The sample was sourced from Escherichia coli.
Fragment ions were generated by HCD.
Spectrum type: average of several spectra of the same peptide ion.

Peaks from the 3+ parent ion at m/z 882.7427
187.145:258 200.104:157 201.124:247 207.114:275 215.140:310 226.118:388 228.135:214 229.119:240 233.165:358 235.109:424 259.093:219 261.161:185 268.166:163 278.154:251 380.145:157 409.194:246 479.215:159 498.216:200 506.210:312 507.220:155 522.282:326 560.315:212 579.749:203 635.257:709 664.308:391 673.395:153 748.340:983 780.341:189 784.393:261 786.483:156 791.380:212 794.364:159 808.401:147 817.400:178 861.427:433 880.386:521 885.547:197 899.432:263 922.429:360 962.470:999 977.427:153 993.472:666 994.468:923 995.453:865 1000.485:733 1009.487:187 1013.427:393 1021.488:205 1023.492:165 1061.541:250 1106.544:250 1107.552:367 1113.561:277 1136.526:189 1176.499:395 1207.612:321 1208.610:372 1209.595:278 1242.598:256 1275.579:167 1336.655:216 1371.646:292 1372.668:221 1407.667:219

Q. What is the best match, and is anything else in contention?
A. VM[+15.9949]ELHNDGTYVEEITDYVLMMK (very high)

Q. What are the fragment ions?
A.
278.154	y2
380.145	int. TDY
409.194	y3
479.215	int. TDYV
498.216	b9-18^2
507.220	b9^2
522.282	y4
579.749	b10-18^2
784.393	y6
808.401	y13-18^2
817.400	y13^2
899.432	y7
1000.485	y8
1013.427	b9
1113.561	y9
1176.499	b10
1242.598	y10
1275.579	b11
1371.646	y11
1372.668	y11 13C